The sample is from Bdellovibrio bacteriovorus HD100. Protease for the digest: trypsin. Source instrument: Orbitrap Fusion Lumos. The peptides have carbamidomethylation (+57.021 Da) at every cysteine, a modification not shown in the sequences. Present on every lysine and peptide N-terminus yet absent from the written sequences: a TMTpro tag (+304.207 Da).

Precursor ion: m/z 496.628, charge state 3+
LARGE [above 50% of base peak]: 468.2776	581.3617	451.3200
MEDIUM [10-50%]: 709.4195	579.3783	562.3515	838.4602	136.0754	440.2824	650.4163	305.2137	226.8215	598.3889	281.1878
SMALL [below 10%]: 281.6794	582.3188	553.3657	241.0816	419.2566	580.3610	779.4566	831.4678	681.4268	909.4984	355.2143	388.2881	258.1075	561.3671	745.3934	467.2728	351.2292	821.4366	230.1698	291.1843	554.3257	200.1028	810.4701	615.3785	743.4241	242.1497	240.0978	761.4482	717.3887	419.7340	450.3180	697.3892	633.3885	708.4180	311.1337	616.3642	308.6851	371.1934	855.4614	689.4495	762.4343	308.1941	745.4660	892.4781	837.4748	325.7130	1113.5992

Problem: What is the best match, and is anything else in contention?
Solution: YLQEAQK
ID confidence: firm

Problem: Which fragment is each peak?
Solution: b1 = 468.2776, b2 = 581.3617, y1 = 451.3200, b3 = 709.4195, y2 = 579.3783, y2-NH3 = 562.3515, b4 = 838.4602, imm(Y) = 136.0754, a1 = 440.2824, y3 = 650.4163, whole tag = 305.2137, y2-NH3++ = 281.6794, a2 = 553.3657, y4 = 779.4566, a3 = 681.4268, b5 = 909.4984, int(QE) = 258.1075, y2-H2O = 561.3671, b4-NH3 = 821.4366, int(AQ) = 200.1028, a4 = 810.4701, int(LQ) = 242.1497, int(QE-H2O) = 240.0978, y4-H2O = 761.4482, y3-NH3 = 633.3885, int(LQE) = 371.1934, y4-NH3 = 762.4343, b5-NH3 = 892.4781, y3++ = 325.7130

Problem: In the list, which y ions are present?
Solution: y1, y2, y3 and y4.

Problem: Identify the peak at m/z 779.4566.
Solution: The peak at m/z 779.4566 belongs to y4, i.e. the last 4 residues (EAQK), charge 1+.

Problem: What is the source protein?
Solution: D-glycero-beta-D-manno-heptose 1-phosphate adenylyltransferase (B9G79_03045, A0A1Z3N568), residues 41 to 47.

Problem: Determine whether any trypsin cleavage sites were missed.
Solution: Zero.